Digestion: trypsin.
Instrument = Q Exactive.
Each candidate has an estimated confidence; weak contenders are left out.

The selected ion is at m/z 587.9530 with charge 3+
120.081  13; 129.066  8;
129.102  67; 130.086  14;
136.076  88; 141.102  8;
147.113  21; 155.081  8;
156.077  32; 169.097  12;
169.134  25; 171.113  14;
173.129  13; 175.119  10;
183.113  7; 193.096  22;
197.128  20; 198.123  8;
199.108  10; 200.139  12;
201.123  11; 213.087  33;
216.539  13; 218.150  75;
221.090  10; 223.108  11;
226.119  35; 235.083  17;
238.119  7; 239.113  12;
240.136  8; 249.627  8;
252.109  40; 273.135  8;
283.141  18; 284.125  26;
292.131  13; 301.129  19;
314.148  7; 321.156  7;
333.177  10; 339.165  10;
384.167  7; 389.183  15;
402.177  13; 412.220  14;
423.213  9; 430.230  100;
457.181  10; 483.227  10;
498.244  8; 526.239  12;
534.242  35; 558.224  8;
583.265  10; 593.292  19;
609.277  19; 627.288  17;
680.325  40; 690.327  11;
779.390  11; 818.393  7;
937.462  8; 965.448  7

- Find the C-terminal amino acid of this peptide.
  Lysine, symbol K.

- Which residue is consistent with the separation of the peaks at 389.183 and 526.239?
  Peak-to-peak difference 137.056; matches histidine (H), residue mass 137.059.

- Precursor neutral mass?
  1760.837 Da [(m/z − 1.00728) × 3].

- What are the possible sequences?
    PQYHTPTGTVSYPDAK (0.99)

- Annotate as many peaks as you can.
  y1: 147.113
y2: 218.150
y3: 333.177
y4: 430.230
y5: 593.292
y6: 680.325
y7: 779.390
y9: 937.462
b2: 226.119
b3: 389.183
b4: 526.239
b5: 627.288
b5++: 314.148
y1-H2O: 129.102
y1-NH3: 130.086
y2-H2O: 200.139
y2-NH3: 201.123
y4-H2O: 412.220
b5-H2O: 609.277
b9-H2O: 965.448
b9-H2O++: 483.227
a2: 198.123
a4: 498.244
TP-CO internal: 171.113
TP internal: 199.108
PD internal: 213.087
HT internal: 239.113
YH-CO internal: 273.135
PDA internal: 284.125
QY internal: 292.131
YH internal: 301.129
YHT-H2O internal: 384.167
YHT internal: 402.177
imm. Y: 136.076

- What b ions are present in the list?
  b2, b3, b4 and b5.

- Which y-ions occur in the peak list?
  y1, y2, y3, y4, y5, y6, y7 and y9.

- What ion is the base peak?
  m/z 430.230 is labelled y4, which refers to the last 4 residues (PDAK), charge 1+.